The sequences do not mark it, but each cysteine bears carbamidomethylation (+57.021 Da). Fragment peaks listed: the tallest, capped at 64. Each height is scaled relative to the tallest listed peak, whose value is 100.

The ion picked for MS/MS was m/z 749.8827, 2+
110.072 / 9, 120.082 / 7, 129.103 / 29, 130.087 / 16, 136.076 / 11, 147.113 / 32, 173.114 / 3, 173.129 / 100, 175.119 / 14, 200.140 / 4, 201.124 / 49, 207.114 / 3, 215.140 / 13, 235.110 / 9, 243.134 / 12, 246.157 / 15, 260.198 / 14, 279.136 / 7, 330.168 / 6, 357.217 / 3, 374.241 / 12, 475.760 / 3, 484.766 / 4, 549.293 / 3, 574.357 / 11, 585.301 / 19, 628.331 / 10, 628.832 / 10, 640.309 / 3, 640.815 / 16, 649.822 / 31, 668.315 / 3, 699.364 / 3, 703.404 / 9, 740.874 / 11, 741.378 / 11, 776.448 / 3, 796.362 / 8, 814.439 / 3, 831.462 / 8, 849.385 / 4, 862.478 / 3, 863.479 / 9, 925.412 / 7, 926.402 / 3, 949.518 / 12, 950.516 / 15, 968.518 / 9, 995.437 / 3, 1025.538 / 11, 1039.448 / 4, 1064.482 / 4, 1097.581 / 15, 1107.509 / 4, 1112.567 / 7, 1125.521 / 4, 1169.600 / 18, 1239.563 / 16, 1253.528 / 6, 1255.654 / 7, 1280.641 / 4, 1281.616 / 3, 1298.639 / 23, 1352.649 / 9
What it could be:
* TVEGSGHQESLNIK (near certain)
Formula: C62H103N19O24; Theoretical neutral mass: 1497.7423 Da; Precursor error: +5.7 ppm; Bonds covered: 12 of 13; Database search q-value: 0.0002; Protein's organism: Nematostella vectensis; Neutral mass: 1497.751 Da; Residues the ladder does not order: S10-L11
Ions assigned:
147.113: y(1)
260.198: y(2)
374.241: y(3)
574.357: y(5)
703.404: y(6)
831.462: y(7)
968.518: y(8)
484.766: y(8)^2+
1025.538: y(9)
1112.567: y(10)
1169.600: y(11)
585.301: y(11)^2+
1298.639: y(12)
649.822: y(12)^2+
699.364: y(13)^2+
201.124: b(2)
330.168: b(3)
796.362: b(8)
925.412: b(9)
1125.521: b(11)
1239.563: b(12)
1352.649: b(13)
129.103: y(1)-H2O
130.087: y(1)-NH3
357.217: y(3)-NH3
814.439: y(7)-NH3
950.516: y(8)-H2O
475.760: y(8)-H2O^2+
1280.641: y(12)-H2O
1281.616: y(12)-NH3
640.815: y(12)-H2O^2+
1107.509: b(11)-H2O
668.315: b(13)-NH3^2+
173.129: a(2)
740.874: p-H2O^2+
110.072: Imm-H
741.378: p-H2O^2+ M+1

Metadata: Taxonomy: Nematostella vectensis. Sample details: material: whole polyps (3 females pooled); strain: North Carolina population; treatment: control (20 °C, normal conditions). Digestion: trypsin. Fragmentation by HCD; spectra measured on Q Exactive.